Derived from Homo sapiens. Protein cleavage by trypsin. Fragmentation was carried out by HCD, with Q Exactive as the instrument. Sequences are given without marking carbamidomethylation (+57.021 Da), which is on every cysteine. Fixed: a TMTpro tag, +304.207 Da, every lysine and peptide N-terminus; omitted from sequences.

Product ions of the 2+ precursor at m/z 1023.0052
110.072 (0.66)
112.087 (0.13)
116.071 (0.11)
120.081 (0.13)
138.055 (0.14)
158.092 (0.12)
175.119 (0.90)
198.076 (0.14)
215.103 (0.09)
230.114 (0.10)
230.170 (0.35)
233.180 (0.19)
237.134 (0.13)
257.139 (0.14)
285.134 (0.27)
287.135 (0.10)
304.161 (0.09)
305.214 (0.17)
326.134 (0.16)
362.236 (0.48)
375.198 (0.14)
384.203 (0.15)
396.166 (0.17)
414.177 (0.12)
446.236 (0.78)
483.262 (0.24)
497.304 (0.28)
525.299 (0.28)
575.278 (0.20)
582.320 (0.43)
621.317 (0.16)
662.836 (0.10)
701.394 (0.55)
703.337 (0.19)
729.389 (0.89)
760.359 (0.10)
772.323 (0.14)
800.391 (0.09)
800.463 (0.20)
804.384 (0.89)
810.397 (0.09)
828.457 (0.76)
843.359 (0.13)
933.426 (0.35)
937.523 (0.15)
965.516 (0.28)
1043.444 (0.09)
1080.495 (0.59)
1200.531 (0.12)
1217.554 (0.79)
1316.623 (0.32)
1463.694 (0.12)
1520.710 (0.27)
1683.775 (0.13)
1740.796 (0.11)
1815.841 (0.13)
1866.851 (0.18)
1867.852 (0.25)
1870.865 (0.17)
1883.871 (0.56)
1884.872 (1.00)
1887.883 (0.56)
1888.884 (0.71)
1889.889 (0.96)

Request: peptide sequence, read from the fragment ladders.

With a charge of 2+, the precursor at m/z 1023.0052 amounts to 2043.996 Da as a neutral molecule.

y series, C-terminal residue first, counted from water plus a proton (19.018):
y1 175.119: +156.101 = R
y2 304.161: +129.042 = E
y3 375.198: +71.037 = A
y4 446.236: +71.038 = A
y5 575.278: +129.042 = E
y6 703.337: +128.059 = Q
y7 804.384: +101.047 = T
y8 933.426: +129.042 = E
y9 1080.495: +147.069 = F
y10 1217.554: +137.059 = H
y11 1316.623: +99.069 = V
y12 1463.694: +147.071 = F
y13 1520.710: +57.016 = G
y14 1683.775: +163.065 = Y
Last y ion to whole peptide (MH+): 361.23 = G with the terminal +304.21

b ions: N-terminus first, starting mass one proton (1.007):
b1 362.236: +361.229 = G with the terminal +304.21
b2 525.299: +163.063 = Y
b3 582.320: +57.021 = G
b4 729.389: +147.069 = F
b5 828.457: +99.068 = V
b6 965.516: +137.059 = H

The spectrum matches GYGFVHFETQEAAER, whose calculated mass is 2043.997 Da.

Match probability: 99%
Fragment annotation:
* 175.119 = y1
* 729.389 = b4
* 804.384 = y7
* 1217.554 = y10
* 446.236 = y4
* 828.457 = b5
* 110.072 = H immonium
* 1080.495 = y9
* 701.394 = a4
* 362.236 = b1
* 582.320 = b3
* 933.426 = y8
* 1316.623 = y11
* 965.516 = b6
* 497.304 = a2
* 525.299 = b2
* 1520.710 = y13
* 285.134 = internal HF
* 800.463 = a5
* 575.278 = y5
* 703.337 = y6
* 396.166 = internal HFE-H2O
* 305.214 = intact tag
* 621.317 = b8^2
* 937.523 = a6
* 384.203 = internal FVH
* 257.139 = internal HF-CO
* 375.198 = y3
* 237.134 = internal VH
* 120.081 = F immonium
* 112.087 = R-NH3 immonium
* 1683.775 = y14
* 414.177 = internal HFE
* 158.092 = y1-NH3
* 1200.531 = y10-NH3
* 1463.694 = y12
* 662.836 = b9-H2O^2
* 230.114 = internal TQ
* 287.135 = y2-NH3
* 800.391 = b11^2
* 304.161 = y2